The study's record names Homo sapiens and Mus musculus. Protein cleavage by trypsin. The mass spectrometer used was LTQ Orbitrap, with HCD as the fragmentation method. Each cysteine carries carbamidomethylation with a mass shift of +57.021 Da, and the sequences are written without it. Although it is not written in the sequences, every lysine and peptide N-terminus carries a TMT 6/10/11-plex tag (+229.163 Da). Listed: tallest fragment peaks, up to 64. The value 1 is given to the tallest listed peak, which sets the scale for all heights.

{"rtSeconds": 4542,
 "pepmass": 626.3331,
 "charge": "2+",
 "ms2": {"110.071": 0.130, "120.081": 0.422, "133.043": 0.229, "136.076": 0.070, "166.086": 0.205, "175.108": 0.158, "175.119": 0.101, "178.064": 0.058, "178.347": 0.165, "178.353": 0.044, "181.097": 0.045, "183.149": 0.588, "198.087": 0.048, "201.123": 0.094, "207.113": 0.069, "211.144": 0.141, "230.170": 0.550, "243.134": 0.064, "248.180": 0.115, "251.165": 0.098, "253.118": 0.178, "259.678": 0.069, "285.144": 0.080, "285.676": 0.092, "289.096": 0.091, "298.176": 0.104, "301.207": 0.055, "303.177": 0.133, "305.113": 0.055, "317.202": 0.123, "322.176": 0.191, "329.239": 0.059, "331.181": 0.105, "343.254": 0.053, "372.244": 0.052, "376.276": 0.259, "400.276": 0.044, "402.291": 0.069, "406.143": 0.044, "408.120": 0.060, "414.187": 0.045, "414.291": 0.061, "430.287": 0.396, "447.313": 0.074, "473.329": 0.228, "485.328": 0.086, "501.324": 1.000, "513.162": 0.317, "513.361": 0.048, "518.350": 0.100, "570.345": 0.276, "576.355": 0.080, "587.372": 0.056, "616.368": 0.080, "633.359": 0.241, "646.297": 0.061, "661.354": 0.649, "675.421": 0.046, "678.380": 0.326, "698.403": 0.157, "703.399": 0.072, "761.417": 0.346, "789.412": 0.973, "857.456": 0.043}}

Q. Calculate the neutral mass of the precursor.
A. The calculation (m/z − 1.00728) × 2 returns 1250.652 Da.

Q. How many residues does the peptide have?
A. Residue count: 9.

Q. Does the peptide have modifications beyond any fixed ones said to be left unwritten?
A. Nope.

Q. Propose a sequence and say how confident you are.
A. SLACQPISF, confident

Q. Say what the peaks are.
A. 120.081: imm F, 133.043: imm C(cam), 166.086: y1, 230.170: cleaved tag, 253.118: y2, 298.176: internal PIS, 317.202: b1, 402.291: a2, 430.287: b2, 473.329: a3, 501.324: b3, 633.359: a4, 661.354: b4, 761.417: a5, 789.412: b5

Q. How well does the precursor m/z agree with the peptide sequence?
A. Theoretical m/z = 626.3339, thus error = -1.2 ppm.

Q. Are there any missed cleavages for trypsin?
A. Missed cleavages: none.

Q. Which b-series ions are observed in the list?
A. b1, b2, b3, b4 and b5.